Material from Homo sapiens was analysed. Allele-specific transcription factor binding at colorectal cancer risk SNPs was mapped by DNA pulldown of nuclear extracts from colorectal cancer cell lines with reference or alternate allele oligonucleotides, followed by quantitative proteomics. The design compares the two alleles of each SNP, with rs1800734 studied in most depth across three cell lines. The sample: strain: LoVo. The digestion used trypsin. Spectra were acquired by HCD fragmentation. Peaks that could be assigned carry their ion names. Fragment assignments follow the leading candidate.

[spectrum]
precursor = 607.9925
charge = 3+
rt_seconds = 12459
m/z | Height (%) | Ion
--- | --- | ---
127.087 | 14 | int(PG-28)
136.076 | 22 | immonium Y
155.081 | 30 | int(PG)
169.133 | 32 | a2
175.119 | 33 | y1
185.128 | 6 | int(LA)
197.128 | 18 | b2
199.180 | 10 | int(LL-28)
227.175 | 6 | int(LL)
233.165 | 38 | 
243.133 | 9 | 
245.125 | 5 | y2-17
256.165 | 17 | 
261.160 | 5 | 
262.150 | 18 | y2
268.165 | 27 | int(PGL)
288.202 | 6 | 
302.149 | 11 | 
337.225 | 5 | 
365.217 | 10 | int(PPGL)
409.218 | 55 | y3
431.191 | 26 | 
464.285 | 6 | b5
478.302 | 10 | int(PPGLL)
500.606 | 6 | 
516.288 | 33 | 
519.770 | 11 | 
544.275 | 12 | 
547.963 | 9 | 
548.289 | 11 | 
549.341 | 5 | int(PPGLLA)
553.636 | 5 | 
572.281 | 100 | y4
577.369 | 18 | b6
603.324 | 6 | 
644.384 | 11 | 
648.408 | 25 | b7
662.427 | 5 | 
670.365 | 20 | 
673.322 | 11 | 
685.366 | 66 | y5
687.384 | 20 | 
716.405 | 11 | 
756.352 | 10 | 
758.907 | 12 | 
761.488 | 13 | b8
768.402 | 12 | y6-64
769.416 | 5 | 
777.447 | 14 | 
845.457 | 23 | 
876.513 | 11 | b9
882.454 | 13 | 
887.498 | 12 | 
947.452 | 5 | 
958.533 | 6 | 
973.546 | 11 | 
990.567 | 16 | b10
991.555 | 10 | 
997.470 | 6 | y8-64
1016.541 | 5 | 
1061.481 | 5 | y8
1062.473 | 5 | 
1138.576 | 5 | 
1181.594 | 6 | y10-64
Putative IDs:
  VPPGLLALDNM[+15.9949]LYFSR | very high, 99%
Modified residues: oxidation on M11
Mass error: +3.4 ppm
Bonds covered: 12 of 15
Precursor neutral mass: 1820.956 Da